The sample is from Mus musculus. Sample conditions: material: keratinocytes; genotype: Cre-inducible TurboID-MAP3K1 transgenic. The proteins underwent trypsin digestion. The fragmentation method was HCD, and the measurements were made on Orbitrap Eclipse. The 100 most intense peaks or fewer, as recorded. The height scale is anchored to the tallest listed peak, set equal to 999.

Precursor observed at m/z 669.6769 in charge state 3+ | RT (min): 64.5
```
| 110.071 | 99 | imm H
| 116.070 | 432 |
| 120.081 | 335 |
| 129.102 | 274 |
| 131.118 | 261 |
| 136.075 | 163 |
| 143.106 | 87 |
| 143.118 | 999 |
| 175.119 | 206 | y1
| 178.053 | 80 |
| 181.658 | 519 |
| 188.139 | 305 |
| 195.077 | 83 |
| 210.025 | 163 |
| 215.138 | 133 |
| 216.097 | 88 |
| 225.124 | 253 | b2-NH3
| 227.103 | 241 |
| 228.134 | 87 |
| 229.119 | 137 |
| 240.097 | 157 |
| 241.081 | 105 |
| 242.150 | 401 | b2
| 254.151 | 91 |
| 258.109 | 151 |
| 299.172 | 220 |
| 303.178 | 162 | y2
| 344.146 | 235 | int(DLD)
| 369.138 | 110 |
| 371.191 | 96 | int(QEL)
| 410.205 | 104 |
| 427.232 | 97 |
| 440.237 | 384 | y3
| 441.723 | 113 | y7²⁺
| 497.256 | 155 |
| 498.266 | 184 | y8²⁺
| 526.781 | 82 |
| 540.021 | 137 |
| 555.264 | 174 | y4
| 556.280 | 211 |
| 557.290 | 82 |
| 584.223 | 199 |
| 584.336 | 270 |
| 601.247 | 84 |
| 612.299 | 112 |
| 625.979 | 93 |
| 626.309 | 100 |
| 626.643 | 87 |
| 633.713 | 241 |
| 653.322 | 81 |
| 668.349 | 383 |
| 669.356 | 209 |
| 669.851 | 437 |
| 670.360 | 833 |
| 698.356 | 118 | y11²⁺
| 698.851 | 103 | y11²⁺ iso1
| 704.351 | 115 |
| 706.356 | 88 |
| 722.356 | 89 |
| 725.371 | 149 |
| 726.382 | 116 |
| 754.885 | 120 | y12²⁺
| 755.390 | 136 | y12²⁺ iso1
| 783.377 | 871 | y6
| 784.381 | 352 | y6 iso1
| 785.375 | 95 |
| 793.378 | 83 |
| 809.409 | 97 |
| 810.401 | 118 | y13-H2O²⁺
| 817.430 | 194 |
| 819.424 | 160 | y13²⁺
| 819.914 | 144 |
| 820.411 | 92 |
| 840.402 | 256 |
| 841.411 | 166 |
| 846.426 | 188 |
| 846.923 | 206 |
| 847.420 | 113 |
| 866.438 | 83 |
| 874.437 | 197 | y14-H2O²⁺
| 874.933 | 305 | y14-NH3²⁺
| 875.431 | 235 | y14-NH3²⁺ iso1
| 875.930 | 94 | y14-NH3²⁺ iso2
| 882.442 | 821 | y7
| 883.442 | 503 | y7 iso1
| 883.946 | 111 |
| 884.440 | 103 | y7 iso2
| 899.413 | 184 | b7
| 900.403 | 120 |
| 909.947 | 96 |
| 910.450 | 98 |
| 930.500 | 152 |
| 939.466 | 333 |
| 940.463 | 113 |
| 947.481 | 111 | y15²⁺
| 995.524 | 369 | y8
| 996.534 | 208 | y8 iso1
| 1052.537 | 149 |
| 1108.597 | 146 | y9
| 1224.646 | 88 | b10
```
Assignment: LQQELDD(+57.02)LLVDLDHQR
Est. probability: 0.80
Next best: LQQELD(+57.02)DLLVDLDHQR (0.10)
The doubt is over which residue is modified.